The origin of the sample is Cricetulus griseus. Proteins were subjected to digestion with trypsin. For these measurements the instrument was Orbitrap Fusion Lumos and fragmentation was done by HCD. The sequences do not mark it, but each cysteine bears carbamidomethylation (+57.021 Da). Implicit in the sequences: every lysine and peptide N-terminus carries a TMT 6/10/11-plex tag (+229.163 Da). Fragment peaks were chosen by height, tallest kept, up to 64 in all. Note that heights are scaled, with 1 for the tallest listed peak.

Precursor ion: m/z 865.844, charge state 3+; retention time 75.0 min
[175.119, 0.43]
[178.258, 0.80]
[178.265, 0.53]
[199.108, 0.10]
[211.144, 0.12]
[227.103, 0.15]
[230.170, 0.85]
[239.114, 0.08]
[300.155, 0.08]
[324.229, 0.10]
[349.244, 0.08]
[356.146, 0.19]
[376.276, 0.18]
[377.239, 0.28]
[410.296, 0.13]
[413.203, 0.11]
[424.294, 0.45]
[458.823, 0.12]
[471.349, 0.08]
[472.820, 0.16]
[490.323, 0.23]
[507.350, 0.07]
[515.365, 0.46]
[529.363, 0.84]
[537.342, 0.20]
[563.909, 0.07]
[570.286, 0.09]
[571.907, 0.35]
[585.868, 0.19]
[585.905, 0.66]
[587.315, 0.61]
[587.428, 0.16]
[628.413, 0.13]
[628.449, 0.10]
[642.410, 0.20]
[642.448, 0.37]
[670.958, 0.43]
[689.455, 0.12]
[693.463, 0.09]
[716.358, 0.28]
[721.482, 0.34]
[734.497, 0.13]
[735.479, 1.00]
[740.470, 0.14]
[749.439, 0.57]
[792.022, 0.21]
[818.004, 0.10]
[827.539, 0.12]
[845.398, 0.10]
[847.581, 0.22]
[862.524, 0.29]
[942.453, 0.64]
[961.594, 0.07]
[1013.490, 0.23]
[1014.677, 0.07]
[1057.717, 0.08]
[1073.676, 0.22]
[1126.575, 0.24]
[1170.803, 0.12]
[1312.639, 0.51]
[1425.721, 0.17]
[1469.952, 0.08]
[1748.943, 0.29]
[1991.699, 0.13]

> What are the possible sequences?
FLKPLLIGELAPEEPSLDR
Estimated probability: 99%
Could also be: none found

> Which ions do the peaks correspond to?
* 175.119 = y1
* 587.315 = y5
* 716.358 = y6
* 845.398 = y7
* 942.453 = y8
* 1013.490 = y9
* 1126.575 = y10
* 1312.639 = y12
* 1425.721 = y13
* 1748.943 = y16
* 377.239 = b1
* 490.323 = b2
* 847.581 = b3
* 424.294 = b3^2+
* 472.820 = b4^2+
* 1057.717 = b5
* 529.363 = b5^2+
* 1170.803 = b6
* 585.905 = b6^2+
* 642.448 = b7^2+
* 670.958 = b8^2+
* 1469.952 = b9
* 735.479 = b9^2+
* 792.022 = b10^2+
* 827.539 = b11^2+
* 570.286 = y5-NH3
* 349.244 = a1
* 199.108 = internal PE-CO
* 211.144 = internal PL
* 227.103 = internal PE
* 300.155 = internal IGE
* 324.229 = internal PLL
* 356.146 = internal PEE
* 413.203 = internal PSLD
* 471.349 = internal LK
* 230.170 = cleaved tag

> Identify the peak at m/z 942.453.
m/z 942.453, ion y8, the last 8 residues (PEEPSLDR), charge 1+.

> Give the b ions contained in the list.
b1, b2, b3, b4, b5, b6, b7, b8, b9, b10 and b11.

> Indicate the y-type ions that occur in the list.
y1, y5, y6, y7, y8, y9, y10, y12, y13 and y16.